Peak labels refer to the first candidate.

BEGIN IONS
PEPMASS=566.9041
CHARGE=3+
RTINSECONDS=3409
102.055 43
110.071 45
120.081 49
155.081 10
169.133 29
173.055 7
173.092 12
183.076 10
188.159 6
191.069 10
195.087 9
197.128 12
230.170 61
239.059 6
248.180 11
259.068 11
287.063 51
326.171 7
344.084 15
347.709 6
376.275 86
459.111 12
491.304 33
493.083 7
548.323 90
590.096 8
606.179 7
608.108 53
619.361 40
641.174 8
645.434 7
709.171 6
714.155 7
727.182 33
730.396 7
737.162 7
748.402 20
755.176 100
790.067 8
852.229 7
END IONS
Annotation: 102.06 = imm. E | 110.07 = imm. H | 120.08 = imm. F | 169.13 = int(PV-CO) | 173.06 = int(GD) | 195.09 = int(HG) | 197.13 = int(PV) | 230.17 = intact tag | 259.07 = a2+ | 287.06 = b2+ | 326.17 = int(PVE) | 344.08 = b3+ | 376.28 = y1+ | 459.11 = int(HGC(+45.99)D) | 491.30 = y2+ | 493.08 = b4+ | 548.32 = y3+ | 590.10 = b5-H2O+ | 608.11 = b5+ | 619.36 = y4+ | 727.18 = a6+ | 730.40 = y5-H2O+ | 737.16 = b6-H2O+ | 748.40 = y5+ | 755.18 = b6+ | 852.23 = b7+
Peptide: C(+45.99)HGC(+45.99)DFPVEAGDK(+229.16) (99%)
Monoisotopic mass: 1697.6873 Da
Precursor mass error: +1.9 ppm
Matched intensity: 88%
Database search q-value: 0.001
Source protein: LIM domain binding 3 (LDB3, A0A5F9D453)
Location: 710-722
Residues whose order the peaks leave open: C1-H2

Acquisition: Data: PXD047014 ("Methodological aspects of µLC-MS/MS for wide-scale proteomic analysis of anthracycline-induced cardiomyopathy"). This sample is of Oryctolagus cuniculus origin. Sample conditions: strain: New Zealand White; material: left ventricular myocardium; tmt channels: daunorubicin-treated and saline control, 3 animals each. Protease: trypsin. The peptide ions were fragmented by HCD; the mass spectrometer was Q Exactive.